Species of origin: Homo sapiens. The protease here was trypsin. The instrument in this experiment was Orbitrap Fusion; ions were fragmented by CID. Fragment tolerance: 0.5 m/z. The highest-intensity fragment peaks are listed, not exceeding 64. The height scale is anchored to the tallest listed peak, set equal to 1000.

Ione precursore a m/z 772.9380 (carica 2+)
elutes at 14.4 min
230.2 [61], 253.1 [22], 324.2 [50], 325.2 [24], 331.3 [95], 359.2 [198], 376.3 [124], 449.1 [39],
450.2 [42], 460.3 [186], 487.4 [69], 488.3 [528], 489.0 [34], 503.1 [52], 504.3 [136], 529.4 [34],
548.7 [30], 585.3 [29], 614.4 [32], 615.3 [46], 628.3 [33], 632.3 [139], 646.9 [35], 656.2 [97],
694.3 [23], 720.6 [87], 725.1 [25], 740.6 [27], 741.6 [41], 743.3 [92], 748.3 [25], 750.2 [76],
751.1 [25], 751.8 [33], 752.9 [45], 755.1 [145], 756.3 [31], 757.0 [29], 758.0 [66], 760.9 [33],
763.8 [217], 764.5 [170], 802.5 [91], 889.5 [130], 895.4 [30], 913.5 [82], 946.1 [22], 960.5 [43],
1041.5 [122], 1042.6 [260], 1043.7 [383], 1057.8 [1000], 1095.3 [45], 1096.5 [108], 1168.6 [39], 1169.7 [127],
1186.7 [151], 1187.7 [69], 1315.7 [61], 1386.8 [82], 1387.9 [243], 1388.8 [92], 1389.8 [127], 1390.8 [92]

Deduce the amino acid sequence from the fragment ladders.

Precursor: m/z 772.9380; charge: 2+; neutral mass: 1543.861 Da.

The y series goes from the C-terminus, and its starting value is water plus a proton (19.018):
y1 376.3: +357.3 = K(+229.16)
y2 504.3: +128.0 = Q
y3 632.3: +128.0 = Q
y(n) 802.5: +170.2 = a gap that may be A + V, or G + L/I (this step gives no order)
y(n) 889.5: +87.0 = S
y(n) 960.5: +71.0 = A
y(n) 1057.8: +97.3 = P
y(n) 1186.7: +128.9 = E
Intact peptide (MH+) less the final y ion: 358.2 = E with the terminal +229.16

b-ion ladder, read starting at the N-terminus, from a single proton (1.007):
b1 359.2: +358.2 = E with the terminal +229.16
b2 488.3: +129.1 = E
b3 585.3: +97.0 = P
b4 656.2: +70.9 = A
b5 743.3: +87.1 = S
b(n) 913.5: +170.2 = a gap that may be A + V, or G + L/I (this step gives no order)
b(n) 1041.5: +128.0 = Q
b(n) 1169.7: +128.2 = Q
Mass difference, last b ion to MH+ minus H2O: 357.2 = K(+229.16)

That gives (+229.16)-EEPAS(170.2 Da)QQK(+229.16); these steps do not settle the rest.

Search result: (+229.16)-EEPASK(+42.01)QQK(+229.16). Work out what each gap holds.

170.2 = K(+42.01) (calculated 170.106)
The peptide's calculated mass is 1543.861 Da.

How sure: 99%
Peak assignments: a1 331.3 | b1 359.2 | y1 376.3 | a2 460.3 | y2-NH3 487.4 | b2 488.3 | y2 504.3 | y7 2+ 529.4 | b3 585.3 | y3-H2O 614.4 | y3-NH3 615.3 | a4 628.3 | y3 632.3 | b4 656.2 | b5 743.3 | prec-H2O 2+ 763.8 | y4 802.5 | y5 889.5 | b6-H2O 895.4 | b6 913.5 | y6 960.5 | b7 1041.5 | y7 1057.8 | y8-H2O 1168.6 | b8 1169.7 | y8 1186.7 | y8 iso1 1187.7